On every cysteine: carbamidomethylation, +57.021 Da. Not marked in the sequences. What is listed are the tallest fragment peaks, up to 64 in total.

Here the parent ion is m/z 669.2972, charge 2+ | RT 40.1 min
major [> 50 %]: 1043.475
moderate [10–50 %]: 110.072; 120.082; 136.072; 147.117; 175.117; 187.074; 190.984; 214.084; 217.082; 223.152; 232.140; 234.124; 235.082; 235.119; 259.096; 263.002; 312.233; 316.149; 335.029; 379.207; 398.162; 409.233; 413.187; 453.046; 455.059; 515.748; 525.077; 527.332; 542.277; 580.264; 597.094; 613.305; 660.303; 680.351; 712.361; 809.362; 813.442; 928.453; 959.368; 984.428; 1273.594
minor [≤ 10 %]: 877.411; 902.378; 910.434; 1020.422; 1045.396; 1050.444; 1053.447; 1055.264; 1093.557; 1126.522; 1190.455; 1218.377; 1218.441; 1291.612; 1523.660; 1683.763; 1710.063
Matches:
1. FM[+15.9949]DDTVAYFGR 0.99
PTMs: oxidation on M2
Chemical formula: C60H84N14O19S
Calculated mass: 1336.5758 Da
Precursor error: +3.0 ppm
Observed mass: 1336.580 Da
Stretches of unproven order: F1-M2, D4-V6
Annotated peaks:
imm F: 120.082
y_1: 175.117
y_2: 232.140
int(DTV): 316.149
y_3: 379.207
y_4: 542.277
y_5: 613.305
prec-H2O(2+): 660.303
y_8-H2O: 910.434
y_8: 928.453
b_8: 959.368
y_9: 1043.475

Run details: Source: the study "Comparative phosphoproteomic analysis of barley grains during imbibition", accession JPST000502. Conditions of this sample: organism: Hordeum vulgare; strain: Golden Promise; material: embryo; extract: phosphopeptide enrichment (HAMMOC, titania). The digestion used trypsin. The spectra were recorded on TripleTOF 5600.